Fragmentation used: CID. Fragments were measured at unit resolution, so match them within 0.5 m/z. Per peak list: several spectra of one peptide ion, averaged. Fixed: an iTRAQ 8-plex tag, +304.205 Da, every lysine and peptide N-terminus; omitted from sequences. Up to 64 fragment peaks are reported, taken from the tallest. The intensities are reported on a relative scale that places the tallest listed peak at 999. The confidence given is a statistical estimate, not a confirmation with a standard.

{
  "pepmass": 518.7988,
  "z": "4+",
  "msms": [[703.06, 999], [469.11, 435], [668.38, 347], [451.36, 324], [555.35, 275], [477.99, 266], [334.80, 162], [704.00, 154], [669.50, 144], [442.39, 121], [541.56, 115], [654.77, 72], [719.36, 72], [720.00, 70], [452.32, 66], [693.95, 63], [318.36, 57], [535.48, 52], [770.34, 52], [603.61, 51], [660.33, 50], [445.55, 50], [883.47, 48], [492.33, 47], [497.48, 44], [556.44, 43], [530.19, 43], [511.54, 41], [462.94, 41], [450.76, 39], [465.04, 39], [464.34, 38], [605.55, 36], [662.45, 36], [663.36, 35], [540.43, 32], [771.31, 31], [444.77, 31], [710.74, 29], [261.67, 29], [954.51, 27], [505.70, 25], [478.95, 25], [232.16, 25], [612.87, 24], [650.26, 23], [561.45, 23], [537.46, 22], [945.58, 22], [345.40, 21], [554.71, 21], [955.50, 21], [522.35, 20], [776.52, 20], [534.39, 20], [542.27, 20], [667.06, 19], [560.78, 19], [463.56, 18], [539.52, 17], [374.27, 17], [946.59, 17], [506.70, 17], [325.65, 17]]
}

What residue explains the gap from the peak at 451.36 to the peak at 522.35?
Between the peaks lies a gap of 70.99, matching alanine (A), for which the residue mass is 71.04.

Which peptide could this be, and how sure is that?
SYLPDLTDVELAK, 99%

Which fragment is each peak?
334.80 → b3^2+
451.36 → y1
452.32 → y1 isotope
522.35 → y2
540.43 → y7^2+
555.35 → b2
556.44 → b2 isotope
668.38 → b3
669.50 → b3 isotope
703.06 → y10^2+

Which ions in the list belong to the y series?
y1, y2, y7 and y10.

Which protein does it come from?
Ribulose bisphosphate carboxylase small subunit 1B, chloroplastic (RBCS-1B, P10796), residues 71 to 83.

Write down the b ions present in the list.
b2 and b3.

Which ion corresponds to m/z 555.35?
Ion: b2. m/z: 555.35. Corresponds to the first 2 residues (SY), charge 1+.